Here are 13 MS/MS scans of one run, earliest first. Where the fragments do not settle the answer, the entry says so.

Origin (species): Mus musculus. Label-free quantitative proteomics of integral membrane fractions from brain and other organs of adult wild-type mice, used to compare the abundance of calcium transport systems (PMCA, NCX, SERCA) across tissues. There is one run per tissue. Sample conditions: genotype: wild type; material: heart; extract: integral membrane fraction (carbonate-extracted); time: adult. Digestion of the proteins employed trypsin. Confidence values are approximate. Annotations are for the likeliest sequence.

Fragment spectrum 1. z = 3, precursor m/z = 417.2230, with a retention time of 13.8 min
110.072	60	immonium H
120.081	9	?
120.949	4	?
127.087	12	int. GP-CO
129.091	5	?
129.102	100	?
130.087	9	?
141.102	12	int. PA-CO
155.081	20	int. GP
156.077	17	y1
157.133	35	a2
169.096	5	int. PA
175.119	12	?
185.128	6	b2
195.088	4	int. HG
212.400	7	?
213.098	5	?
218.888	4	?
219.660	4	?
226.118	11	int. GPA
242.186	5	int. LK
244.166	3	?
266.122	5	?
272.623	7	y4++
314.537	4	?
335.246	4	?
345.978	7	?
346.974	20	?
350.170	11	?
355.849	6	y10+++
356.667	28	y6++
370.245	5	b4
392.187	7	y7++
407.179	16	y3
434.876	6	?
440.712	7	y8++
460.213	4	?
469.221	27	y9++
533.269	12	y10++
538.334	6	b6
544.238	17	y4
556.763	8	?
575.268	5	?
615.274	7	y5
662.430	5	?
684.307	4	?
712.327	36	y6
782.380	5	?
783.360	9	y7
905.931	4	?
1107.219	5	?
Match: ALKGPAPAHGH[Carbamidomethyl]H
Probability: 50%
Other contenders: ALKGPAPAHGHH[Carbamidomethyl] (confidence 20%)

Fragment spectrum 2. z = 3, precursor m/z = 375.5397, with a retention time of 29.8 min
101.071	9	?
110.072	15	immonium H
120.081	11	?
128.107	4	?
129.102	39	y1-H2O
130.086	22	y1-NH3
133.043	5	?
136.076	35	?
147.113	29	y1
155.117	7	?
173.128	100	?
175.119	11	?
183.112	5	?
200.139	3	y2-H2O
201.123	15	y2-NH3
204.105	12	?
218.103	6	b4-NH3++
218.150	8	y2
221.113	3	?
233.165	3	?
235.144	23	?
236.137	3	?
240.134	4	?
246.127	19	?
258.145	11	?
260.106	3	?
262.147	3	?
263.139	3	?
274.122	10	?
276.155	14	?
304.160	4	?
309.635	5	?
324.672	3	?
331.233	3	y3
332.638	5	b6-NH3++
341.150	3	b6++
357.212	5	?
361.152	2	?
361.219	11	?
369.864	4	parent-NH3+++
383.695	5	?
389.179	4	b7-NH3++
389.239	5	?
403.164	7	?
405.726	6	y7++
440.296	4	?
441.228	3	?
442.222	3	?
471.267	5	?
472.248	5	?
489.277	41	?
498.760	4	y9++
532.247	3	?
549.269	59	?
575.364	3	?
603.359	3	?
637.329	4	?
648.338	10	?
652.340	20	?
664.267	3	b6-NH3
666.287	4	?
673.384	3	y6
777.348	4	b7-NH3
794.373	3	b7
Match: KDAHS[Formyl]NLLAK
Probability: 85%
Mods: formylation on S5; Formula: C48H81N15O16; Backbone bonds with an ion: 7 of 9; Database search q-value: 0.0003

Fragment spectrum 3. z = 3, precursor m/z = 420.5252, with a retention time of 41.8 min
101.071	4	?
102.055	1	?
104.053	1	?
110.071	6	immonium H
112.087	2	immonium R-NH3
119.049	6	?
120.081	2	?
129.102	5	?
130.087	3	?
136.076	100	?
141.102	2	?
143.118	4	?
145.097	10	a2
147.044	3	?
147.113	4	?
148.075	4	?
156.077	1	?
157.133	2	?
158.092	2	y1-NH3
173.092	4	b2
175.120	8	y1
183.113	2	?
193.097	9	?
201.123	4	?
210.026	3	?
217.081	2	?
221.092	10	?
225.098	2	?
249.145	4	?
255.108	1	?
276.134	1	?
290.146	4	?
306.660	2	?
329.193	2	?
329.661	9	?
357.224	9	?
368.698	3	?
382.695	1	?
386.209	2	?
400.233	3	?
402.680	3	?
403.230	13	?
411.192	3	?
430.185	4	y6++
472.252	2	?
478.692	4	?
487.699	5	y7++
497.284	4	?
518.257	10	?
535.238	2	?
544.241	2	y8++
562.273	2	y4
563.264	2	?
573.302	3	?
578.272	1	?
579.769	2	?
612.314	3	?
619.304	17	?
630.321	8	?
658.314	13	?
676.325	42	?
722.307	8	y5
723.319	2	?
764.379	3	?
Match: TALN[Deamidated]HC[Carbamidomethyl]NLC[Carbamidomethyl]R
Probability: 90%
Mods: deamidation on N4, carbamidomethylation on C6 and carbamidomethylation on C9; Formula: C49H82N18O17S2; Backbone bonds with an ion: 6 of 9; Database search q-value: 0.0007

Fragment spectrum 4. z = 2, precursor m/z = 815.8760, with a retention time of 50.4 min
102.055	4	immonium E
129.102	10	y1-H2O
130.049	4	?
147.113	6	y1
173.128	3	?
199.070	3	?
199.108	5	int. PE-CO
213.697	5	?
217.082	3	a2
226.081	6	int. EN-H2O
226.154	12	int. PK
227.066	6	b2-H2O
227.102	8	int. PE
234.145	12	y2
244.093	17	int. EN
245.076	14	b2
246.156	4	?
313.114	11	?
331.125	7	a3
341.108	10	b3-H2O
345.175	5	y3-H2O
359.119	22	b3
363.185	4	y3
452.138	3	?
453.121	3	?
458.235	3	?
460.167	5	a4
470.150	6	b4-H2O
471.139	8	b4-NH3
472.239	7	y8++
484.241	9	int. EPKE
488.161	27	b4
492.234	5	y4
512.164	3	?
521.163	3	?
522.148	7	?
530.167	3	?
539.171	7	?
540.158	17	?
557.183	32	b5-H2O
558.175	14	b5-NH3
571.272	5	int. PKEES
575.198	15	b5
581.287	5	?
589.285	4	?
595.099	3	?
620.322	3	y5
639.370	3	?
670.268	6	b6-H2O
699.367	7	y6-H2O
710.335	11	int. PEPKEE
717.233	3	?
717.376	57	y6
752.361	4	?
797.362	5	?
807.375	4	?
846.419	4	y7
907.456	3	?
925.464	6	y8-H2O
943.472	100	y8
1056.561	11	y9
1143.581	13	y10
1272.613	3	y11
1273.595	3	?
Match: [Formyl]-SENESLPEPKEESK
Probability: 55%
Other contenders: S[Formyl]ENESLPEPKEESK (confidence 30%)

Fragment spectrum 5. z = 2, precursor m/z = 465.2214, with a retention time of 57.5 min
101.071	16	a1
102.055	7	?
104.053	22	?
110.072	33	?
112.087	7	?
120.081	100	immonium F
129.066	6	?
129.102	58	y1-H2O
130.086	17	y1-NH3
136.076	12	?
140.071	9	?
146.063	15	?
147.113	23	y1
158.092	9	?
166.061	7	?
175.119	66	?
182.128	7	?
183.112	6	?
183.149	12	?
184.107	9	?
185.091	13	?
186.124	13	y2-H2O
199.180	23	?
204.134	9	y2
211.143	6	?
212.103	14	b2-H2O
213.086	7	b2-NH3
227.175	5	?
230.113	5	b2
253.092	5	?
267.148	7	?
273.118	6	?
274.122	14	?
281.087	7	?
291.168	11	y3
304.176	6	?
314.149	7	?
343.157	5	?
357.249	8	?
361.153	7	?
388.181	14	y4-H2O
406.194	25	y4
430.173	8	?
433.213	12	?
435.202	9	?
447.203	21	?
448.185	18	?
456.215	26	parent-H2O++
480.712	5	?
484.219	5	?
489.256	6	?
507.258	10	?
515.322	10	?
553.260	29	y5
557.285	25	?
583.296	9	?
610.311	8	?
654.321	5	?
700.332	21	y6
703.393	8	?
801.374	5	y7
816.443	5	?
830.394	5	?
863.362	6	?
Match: QTFFS[Formyl]SGK
Probability: 80%
Other contenders: QTFFSS[Formyl]GK (confidence 10%)

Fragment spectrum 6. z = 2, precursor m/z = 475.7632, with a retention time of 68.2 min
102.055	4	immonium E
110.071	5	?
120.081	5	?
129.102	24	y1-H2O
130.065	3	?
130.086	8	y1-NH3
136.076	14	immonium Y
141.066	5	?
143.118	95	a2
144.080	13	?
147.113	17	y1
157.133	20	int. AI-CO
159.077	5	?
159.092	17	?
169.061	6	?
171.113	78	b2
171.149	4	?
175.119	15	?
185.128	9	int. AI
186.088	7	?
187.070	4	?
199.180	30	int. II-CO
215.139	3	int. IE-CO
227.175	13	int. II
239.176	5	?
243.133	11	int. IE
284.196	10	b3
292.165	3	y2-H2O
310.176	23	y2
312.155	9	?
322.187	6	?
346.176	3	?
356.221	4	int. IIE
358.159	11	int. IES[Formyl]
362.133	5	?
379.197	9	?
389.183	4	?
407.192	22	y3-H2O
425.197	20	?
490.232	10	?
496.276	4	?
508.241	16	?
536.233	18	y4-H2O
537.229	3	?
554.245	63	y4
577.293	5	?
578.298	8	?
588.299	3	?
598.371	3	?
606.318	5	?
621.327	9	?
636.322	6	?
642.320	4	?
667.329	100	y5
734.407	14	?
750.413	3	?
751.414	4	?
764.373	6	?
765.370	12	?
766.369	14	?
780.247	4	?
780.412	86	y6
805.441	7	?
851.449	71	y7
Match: VAIIES[Formyl]YK
Probability: 90%
Mods: formylation on S6; Formula: C44H71N9O14; Backbone bonds with an ion: 6 of 7; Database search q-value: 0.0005

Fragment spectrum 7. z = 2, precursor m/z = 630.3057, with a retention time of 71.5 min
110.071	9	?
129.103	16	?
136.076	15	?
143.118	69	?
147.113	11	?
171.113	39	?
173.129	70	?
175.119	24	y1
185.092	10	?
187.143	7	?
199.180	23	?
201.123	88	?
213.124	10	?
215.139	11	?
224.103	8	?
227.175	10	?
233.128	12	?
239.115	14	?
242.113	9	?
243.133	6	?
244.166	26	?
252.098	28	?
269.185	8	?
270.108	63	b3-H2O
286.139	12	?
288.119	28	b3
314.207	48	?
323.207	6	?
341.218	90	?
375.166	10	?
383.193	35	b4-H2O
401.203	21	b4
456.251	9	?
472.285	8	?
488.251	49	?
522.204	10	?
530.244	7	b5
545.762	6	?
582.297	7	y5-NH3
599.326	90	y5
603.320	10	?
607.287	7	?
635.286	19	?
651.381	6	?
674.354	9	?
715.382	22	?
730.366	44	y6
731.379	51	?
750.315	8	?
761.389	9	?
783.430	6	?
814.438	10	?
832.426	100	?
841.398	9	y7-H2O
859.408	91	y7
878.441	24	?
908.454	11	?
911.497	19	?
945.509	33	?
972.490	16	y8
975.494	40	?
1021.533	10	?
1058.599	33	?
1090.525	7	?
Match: [Formyl]-ASTIEMPQQAR
Probability: 75%
Other contenders: AS[Formyl]TIEMPQQAR (confidence 10%); AST[Formyl]IEMPQQAR (confidence 5%)

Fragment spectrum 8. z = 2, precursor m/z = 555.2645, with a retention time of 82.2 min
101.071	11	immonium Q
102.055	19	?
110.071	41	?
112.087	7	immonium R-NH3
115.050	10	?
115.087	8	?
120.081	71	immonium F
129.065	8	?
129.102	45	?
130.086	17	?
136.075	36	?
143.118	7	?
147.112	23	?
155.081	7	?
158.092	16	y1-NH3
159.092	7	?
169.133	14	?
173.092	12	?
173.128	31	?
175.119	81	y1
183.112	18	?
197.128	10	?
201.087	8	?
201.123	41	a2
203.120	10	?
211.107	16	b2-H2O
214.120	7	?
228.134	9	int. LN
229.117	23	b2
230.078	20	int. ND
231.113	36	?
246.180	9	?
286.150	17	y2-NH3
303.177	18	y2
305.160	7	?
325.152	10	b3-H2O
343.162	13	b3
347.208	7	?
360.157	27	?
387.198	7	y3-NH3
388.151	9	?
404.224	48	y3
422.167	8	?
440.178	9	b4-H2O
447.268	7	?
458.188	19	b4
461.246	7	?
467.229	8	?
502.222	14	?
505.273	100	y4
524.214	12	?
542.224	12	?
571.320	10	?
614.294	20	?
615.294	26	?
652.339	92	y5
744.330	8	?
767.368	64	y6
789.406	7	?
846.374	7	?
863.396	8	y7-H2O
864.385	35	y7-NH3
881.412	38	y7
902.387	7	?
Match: [Formyl]-SLNDFTTQR
Probability: 75%
Other contenders: S[Formyl]LNDFTTQR (confidence 15%)

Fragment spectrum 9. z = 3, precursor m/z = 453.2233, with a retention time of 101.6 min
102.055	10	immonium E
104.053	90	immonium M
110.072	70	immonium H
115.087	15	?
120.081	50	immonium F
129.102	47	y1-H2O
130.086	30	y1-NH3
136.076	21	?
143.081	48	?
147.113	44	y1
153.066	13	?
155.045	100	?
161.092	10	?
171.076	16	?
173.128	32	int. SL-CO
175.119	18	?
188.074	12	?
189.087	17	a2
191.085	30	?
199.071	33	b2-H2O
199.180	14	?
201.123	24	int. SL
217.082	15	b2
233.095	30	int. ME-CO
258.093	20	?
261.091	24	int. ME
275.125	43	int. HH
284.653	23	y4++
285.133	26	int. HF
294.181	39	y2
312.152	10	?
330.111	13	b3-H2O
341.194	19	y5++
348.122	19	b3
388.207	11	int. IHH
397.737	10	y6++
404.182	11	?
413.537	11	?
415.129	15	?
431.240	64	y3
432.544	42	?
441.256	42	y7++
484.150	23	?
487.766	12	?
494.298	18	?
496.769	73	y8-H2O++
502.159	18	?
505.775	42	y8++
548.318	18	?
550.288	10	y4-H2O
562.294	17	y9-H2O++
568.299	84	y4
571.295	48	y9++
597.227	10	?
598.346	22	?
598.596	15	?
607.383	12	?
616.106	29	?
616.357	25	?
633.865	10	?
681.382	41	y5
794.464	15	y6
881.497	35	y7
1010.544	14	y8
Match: TS[Formyl]MESLIHHFK
Probability: 40%
Other contenders: [Formyl]-TSMESLIHHFK (confidence 35%); T[Formyl]SMESLIHHFK (confidence 10%)

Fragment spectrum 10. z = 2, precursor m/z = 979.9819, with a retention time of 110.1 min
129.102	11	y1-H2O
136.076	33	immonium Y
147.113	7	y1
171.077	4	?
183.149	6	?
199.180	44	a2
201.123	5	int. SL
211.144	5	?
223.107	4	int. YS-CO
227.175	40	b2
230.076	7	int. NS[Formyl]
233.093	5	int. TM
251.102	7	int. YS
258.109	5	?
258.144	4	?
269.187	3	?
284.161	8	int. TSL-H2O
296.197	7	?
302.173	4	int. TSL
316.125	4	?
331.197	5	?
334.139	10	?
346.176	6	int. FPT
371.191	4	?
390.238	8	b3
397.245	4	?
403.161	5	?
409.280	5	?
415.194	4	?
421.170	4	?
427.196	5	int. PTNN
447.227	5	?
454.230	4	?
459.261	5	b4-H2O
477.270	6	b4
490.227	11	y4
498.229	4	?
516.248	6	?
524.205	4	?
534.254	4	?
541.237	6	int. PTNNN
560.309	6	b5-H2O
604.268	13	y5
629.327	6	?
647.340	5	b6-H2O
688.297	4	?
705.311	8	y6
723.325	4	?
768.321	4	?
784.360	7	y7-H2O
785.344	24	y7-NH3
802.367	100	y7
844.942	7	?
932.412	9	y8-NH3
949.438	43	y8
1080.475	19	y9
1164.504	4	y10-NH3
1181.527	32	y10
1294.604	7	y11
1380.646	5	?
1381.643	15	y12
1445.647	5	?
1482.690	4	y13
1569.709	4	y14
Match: LIYSTSLTMFPTNNNS[Formyl]K
Probability: 85%
Mods: formylation on S16; Formula: C86H135N21O29S; Backbone bonds with an ion: 13 of 16; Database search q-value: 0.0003

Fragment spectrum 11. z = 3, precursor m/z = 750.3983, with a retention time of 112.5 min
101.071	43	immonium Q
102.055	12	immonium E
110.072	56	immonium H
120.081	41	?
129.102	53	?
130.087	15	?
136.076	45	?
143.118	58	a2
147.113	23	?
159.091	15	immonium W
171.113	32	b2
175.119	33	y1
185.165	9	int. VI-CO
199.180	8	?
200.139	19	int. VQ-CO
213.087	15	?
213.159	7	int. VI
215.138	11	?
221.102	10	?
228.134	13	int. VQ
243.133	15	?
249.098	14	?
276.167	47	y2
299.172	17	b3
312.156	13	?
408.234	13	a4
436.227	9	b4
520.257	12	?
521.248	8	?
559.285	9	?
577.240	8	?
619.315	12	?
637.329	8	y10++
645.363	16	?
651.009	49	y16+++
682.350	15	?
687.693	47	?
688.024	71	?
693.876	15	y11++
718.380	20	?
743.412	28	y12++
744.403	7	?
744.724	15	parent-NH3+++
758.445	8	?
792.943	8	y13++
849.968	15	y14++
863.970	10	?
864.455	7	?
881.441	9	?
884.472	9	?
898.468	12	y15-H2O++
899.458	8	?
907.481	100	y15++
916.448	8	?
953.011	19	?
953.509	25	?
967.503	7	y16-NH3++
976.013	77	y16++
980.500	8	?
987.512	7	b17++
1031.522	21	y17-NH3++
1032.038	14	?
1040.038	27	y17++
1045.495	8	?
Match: AVQHS[Formyl]NVVINLIGREWETR
Probability: 90%
Mods: formylation on S5; Formula: C98H157N31O30; Backbone bonds with an ion: 10 of 18; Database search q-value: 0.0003

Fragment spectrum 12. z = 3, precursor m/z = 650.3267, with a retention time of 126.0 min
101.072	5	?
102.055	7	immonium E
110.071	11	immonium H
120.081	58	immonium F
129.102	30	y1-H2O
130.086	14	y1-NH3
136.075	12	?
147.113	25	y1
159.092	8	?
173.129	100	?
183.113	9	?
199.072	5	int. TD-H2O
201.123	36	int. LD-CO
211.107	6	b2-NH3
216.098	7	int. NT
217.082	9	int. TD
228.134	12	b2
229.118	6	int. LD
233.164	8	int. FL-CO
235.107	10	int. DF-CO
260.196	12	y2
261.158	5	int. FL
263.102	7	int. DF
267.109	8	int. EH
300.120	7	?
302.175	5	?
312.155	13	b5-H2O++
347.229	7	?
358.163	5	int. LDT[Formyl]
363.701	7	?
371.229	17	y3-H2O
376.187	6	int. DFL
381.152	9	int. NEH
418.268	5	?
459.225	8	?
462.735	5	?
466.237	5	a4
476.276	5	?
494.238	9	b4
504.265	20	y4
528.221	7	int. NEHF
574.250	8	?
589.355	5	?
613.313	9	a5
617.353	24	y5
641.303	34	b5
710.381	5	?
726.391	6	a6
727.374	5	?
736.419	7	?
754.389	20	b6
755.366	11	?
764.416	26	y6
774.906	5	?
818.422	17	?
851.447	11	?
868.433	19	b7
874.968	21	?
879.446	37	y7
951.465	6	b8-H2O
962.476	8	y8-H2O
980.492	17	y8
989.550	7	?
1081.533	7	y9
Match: LNEHFLNTTDFLDT[Formyl]IK
Probability: 90%
Mods: formylation on T14; Formula: C88H133N21O29; Backbone bonds with an ion: 12 of 15; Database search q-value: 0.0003

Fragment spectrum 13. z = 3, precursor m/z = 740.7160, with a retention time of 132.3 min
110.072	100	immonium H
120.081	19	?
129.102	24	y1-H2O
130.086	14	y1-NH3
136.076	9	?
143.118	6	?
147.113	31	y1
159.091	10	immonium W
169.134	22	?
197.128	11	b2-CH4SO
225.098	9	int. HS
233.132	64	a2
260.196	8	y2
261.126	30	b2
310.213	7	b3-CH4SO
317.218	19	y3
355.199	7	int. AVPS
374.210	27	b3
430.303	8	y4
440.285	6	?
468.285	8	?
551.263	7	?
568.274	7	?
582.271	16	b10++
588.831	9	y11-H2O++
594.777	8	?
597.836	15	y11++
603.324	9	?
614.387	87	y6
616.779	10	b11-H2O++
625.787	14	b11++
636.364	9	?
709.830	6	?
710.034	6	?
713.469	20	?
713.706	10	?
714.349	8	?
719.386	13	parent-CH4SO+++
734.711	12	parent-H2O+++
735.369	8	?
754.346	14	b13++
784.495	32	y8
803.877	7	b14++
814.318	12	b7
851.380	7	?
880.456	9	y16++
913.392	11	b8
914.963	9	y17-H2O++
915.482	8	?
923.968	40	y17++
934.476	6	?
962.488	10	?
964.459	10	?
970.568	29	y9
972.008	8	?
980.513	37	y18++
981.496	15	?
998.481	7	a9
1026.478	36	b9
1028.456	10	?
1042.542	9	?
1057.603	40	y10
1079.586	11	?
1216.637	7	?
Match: M[Oxidation]LISSEDVLHSWAVPSLGLK with a sodium ion in place of a proton (+21.982 Da); the site is not settled
Probability: 90%